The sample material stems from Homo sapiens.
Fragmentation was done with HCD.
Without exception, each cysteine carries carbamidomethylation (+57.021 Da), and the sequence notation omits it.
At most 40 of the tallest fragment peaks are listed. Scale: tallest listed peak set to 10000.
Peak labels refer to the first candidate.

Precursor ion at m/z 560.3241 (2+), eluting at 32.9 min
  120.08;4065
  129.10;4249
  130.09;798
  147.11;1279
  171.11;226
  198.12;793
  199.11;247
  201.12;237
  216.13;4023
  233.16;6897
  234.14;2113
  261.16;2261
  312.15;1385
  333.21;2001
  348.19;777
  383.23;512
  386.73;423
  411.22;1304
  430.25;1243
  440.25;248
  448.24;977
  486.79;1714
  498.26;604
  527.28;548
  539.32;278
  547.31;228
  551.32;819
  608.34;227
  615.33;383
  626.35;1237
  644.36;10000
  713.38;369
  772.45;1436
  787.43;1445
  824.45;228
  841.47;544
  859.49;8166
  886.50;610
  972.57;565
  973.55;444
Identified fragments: 147.11 = y1, 234.14 = y2, 333.21 = y3, 448.24 = y4, 547.31 = y5, 644.36 = y6, 772.45 = y7, 386.73 = y7^2, 859.49 = y8, 430.25 = y8^2, 972.57 = y9, 486.79 = y9^2, 261.16 = b2, 348.19 = b3, 787.43 = b7, 886.50 = b8, 129.10 = y1-H2O, 130.09 = y1-NH3, 216.13 = y2-H2O, 626.35 = y6-H2O, 841.47 = y8-H2O, 233.16 = a2, 551.32 = prec-H2O^2, 201.12 = int. LS, 312.15 = int. PVD, 411.22 = int. PVDV, 440.25 = int. KPVD, 498.26 = int. PVDVS, 120.08 = Imm-F
Suggested sequence: FLSKPVDVSK 99%
Mods: none | Chemical formula: C52H86N12O15 | Theoretical neutral mass: 1118.6336 Da | Matched intensity: 94% | Backbone bonds with an ion: 9 of 9 | Taxon: Homo sapiens | Neutral mass: 1118.634 Da | Stretches of unproven order: none